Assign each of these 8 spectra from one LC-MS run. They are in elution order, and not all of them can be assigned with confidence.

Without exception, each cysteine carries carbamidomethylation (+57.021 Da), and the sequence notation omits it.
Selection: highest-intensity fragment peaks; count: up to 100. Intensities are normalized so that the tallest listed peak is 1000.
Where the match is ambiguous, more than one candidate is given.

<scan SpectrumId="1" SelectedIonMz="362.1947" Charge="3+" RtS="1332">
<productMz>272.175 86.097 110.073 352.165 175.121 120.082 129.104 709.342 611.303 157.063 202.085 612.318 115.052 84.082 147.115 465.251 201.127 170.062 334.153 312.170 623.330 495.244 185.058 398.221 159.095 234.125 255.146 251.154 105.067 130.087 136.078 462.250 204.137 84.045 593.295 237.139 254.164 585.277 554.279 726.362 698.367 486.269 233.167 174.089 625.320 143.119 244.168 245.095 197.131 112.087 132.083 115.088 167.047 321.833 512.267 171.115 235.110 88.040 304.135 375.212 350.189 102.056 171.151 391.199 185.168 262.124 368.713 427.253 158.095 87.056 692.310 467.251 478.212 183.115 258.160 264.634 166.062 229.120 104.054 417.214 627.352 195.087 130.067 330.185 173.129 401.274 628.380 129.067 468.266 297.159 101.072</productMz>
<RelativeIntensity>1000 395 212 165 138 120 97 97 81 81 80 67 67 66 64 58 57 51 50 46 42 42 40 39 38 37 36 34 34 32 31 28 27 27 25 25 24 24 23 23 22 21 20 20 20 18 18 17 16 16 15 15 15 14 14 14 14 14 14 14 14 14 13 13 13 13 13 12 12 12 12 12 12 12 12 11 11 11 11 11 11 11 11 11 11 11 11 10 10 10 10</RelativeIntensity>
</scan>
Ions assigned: 86.097 (imm L/I) | 87.056 (imm N) | 88.040 (imm D) | 110.073 (imm H) | 112.087 (imm R-NH3) | 120.082 (imm F) | 158.095 (y1-NH3) | 174.089 (a2) | 175.121 (y1) | 185.058 (b2-NH3) | 202.085 (b2) | 234.125 (int(NF-CO)) | 237.139 (int(HV)) | 251.154 (int(LH)) | 254.164 (y2-H2O) | 255.146 (y2-NH3) | 262.124 (int(NF)) | 272.175 (y2) | 312.170 (y5^2) | 352.165 (int(HVD)) | 368.713 (y6^2) | 398.221 (int(FLH)) | 465.251 (int(LHVD)) | 468.266 (y4-H2O) | 486.269 (y4) | 512.267 (int(NFLH)) | 623.330 (y5) | 698.367 (b6)
Leading candidate: SNFLHVDPR - high, 99%
Modifications: none | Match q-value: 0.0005 | Taxon: Homo sapiens

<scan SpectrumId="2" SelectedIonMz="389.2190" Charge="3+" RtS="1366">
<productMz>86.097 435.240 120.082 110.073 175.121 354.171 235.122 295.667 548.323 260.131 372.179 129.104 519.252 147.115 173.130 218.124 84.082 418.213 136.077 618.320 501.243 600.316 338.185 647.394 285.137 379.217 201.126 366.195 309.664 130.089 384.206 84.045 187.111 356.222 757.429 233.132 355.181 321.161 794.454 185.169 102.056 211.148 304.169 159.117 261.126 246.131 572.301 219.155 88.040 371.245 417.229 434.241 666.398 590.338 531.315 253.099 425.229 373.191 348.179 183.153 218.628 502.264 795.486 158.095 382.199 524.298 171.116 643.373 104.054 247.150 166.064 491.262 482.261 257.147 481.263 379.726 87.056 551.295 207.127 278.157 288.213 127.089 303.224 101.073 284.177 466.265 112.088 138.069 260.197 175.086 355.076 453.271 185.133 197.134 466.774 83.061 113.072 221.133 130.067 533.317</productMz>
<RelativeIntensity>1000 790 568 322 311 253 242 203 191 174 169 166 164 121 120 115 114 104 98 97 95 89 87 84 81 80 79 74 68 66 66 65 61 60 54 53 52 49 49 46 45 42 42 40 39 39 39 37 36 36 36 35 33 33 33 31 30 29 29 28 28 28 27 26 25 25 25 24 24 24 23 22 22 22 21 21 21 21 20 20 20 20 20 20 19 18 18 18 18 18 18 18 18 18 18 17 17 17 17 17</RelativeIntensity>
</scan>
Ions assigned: 86.097 (imm L/I) | 110.073 (imm H) | 112.088 (imm R-NH3) | 120.082 (imm F) | 136.077 (imm Y) | 158.095 (y1-NH3) | 175.121 (y1) | 183.153 (int(IP-CO)) | 207.127 (a2) | 211.148 (int(IP)) | 218.124 (y3^2) | 218.628 (y3^2 M+1) | 233.132 (int(PY-CO)) | 235.122 (b2) | 260.131 (b4^2) | 261.126 (int(PY)) | 285.137 (int(HF)) | 309.664 (b5^2) | 321.161 (y2-NH3) | 338.185 (y2) | 354.171 (b3-H2O) | 372.179 (b3) | 384.206 (int(HFV)) | 417.229 (y3-H2O) | 418.213 (y3-NH3) | 435.240 (y3) | 466.265 (y7^2) | 481.263 (int(PHFV)) | 501.243 (b4-H2O) | 519.252 (b4) | 548.323 (y4) | 600.316 (b5-H2O) | 618.320 (b5) | 647.394 (y5)
Leading candidate: HPHFVIPYR - high, 99%
Modifications: none | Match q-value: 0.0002 | Taxon: Homo sapiens

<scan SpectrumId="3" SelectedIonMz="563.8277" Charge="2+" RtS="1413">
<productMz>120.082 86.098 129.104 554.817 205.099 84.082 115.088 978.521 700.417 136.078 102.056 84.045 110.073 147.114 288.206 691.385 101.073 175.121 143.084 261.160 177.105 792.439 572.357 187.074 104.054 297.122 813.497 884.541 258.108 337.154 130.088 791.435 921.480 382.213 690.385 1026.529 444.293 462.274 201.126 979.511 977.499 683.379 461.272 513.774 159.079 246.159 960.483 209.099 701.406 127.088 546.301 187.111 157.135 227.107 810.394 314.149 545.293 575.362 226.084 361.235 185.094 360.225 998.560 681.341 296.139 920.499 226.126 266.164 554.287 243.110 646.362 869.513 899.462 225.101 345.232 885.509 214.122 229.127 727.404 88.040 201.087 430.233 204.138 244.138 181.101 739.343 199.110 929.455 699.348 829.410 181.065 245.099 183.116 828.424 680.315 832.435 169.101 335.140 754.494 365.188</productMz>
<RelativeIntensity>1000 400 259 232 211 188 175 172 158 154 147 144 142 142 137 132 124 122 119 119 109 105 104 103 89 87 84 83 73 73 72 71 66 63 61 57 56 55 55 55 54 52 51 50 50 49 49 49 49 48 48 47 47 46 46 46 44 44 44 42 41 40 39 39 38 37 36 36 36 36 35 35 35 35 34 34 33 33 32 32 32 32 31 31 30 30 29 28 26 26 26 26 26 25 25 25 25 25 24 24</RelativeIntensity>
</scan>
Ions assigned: 84.045 (imm Q-NH3) | 86.098 (imm L/I) | 101.073 (a1) | 175.121 (y1) | 225.101 (b2-H2O) | 226.084 (b2-NH3) | 243.110 (b2) | 246.159 (y2) | 296.139 (b3-H2O) | 297.122 (b3-NH3) | 314.149 (b3) | 345.232 (y3) | 444.293 (y4) | 554.817 (precursor-H2O^2) | 572.357 (y5) | 700.417 (y6) | 813.497 (y7) | 884.541 (y8)
Leading candidate: QNALQQVVAR - high, 99%
Modifications: none | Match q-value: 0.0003 | Taxon: Homo sapiens

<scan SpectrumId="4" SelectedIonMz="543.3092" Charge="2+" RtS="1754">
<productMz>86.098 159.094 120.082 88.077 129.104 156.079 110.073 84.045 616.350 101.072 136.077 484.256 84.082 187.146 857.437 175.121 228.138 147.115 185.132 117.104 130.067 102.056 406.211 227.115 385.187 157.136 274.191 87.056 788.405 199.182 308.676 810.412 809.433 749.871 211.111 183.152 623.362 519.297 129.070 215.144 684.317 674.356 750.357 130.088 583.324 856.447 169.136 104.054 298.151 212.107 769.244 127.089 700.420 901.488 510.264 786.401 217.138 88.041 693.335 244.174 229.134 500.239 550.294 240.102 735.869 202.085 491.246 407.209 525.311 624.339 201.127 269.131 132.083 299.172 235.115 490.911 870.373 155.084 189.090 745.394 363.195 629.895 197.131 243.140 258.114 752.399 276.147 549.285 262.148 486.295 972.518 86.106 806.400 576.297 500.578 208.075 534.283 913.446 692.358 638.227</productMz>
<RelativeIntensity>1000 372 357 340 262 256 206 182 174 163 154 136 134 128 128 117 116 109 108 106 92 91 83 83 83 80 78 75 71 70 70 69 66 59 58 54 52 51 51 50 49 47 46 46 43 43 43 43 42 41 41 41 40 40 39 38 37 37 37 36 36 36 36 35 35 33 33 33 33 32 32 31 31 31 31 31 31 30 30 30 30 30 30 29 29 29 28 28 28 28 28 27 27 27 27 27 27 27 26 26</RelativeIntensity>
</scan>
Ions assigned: 84.045 (imm E-H2O) | 86.098 (imm L/I) | 87.056 (imm N) | 88.041 (imm D) | 102.056 (imm E) | 157.136 (a2) | 175.121 (y1) | 185.132 (b2) | 274.191 (y2) | 674.356 (y6) | 788.405 (y7) | 901.488 (y8) | 972.518 (y9)
Leading candidate: IALNGVEDVR - medium, 70%; alternatively other - very low, 30%

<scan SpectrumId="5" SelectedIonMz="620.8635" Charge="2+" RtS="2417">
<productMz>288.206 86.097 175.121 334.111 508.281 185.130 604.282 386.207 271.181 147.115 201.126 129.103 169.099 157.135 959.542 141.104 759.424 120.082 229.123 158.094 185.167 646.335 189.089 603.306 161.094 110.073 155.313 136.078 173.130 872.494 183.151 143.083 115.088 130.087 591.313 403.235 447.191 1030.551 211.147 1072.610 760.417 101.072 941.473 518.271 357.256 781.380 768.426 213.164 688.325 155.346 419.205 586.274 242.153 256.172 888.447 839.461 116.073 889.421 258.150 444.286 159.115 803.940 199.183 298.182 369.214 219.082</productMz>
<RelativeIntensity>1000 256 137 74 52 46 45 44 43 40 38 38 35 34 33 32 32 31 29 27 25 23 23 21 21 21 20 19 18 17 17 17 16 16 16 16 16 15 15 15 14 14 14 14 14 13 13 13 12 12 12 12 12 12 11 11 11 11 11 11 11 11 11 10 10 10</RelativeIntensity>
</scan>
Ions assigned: 86.097 (imm L/I) | 101.072 (imm Q) | 141.104 (a2) | 158.094 (y1-NH3) | 169.099 (b2) | 175.121 (y1) | 298.182 (int(PLS)) | 369.214 (b4) | 518.271 (y5) | 646.335 (y6) | 759.424 (y7) | 872.494 (y8) | 959.542 (y9) | 1072.610 (y10)
Leading candidate: APLSLLQTQGGR - high, 99%
Modifications: none | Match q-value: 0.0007 | Taxon: Homo sapiens

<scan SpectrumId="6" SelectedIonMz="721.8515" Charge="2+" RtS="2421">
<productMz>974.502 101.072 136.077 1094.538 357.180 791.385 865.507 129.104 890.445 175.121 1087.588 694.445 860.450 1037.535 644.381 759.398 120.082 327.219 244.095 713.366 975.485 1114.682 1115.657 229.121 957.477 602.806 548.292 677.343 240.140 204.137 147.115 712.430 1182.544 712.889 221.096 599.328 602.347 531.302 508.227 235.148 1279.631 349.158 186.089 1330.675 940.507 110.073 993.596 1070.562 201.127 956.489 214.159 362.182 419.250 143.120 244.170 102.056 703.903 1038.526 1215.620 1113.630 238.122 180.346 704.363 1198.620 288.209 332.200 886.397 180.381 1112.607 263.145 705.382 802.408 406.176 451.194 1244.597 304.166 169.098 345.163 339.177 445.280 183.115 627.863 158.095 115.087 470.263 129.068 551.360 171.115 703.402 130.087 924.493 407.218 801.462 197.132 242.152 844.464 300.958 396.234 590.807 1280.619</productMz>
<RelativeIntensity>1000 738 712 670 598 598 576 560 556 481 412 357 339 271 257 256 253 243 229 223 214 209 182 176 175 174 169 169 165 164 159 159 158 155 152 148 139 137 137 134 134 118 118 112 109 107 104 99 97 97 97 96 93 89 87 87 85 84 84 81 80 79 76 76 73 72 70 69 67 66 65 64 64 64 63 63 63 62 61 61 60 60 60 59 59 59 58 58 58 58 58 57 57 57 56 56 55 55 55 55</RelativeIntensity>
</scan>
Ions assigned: 101.072 (imm Q) | 102.056 (imm E) | 120.082 (imm F) | 136.077 (imm Y) | 158.095 (y1-NH3) | 175.121 (y1) | 221.096 (b2) | 288.209 (y2) | 349.158 (b3) | 406.176 (b4) | 419.250 (y3) | 548.292 (y4) | 602.806 (y10-H2O^2) | 677.343 (y5) | 791.385 (y6) | 890.445 (y7) | 1037.535 (y8) | 1094.538 (y9) | 1279.631 (y11)
Leading candidate: YGQGFVNEEMIR - high, 99%
Modifications: none | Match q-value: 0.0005 | Taxon: Homo sapiens

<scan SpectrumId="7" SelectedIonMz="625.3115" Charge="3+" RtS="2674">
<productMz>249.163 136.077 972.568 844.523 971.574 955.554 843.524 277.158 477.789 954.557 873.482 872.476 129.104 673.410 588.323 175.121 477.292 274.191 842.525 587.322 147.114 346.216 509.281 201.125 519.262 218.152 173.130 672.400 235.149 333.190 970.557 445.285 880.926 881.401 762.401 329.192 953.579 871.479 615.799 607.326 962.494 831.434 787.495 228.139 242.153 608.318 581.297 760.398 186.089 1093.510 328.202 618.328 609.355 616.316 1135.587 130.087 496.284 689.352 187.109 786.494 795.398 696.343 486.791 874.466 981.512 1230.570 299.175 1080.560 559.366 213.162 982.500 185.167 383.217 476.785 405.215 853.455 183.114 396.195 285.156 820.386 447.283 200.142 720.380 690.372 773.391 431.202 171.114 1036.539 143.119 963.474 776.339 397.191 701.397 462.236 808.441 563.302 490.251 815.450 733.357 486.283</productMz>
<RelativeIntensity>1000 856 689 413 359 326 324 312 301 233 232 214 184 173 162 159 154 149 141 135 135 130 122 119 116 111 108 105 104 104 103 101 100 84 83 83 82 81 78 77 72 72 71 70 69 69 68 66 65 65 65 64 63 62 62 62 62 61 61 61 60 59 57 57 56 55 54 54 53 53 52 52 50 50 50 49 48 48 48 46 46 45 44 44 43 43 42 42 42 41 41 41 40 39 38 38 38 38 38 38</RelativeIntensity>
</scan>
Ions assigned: 173.130 (a2) | 175.121 (y1) | 183.114 (b2-H2O) | 201.125 (b2) | 333.190 (y3) | 519.262 (y5) | 615.799 (y12^2) | 618.328 (y6) | 689.352 (y7) | 760.398 (y8) | 831.434 (y9) | 880.926 (y17^2) | 962.494 (y10) | 1093.510 (y11) | 1230.570 (y12)
Leading candidate: LSESQVHMMAAAVADGTR - fairly high, 90%
Modifications: none | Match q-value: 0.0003 | Taxon: Homo sapiens

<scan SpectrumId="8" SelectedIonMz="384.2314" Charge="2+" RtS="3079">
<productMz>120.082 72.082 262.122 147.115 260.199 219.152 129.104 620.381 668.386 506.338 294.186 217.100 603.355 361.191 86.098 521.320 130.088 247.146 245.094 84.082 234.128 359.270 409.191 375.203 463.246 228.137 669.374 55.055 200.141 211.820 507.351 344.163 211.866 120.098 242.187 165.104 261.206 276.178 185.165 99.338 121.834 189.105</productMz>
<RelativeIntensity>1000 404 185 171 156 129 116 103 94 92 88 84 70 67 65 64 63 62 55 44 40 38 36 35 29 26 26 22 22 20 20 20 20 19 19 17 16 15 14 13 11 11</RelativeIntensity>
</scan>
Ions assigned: 72.082 (imm V) | 84.082 (imm K-NH3) | 86.098 (imm L/I) | 120.082 (imm F) | 129.104 (y1-H2O) | 130.088 (y1-NH3) | 147.115 (y1) | 219.152 (int(VF-CO)) | 228.137 (int(GGL)) | 234.128 (a3) | 247.146 (int(VF)) | 262.122 (b3) | 294.186 (y2) | 375.203 (b4) | 506.338 (y4) | 603.355 (y6-NH3) | 620.381 (y6)
Leading candidate: FGGLVFK - fairly high, 95%
Modifications: none | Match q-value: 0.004 | Taxon: Homo sapiens

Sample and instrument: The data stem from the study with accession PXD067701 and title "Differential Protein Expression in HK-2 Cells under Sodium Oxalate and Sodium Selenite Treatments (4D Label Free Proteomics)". Sample origin: Homo sapiens. Protease: trypsin. Acquired on Q Exactive with HCD.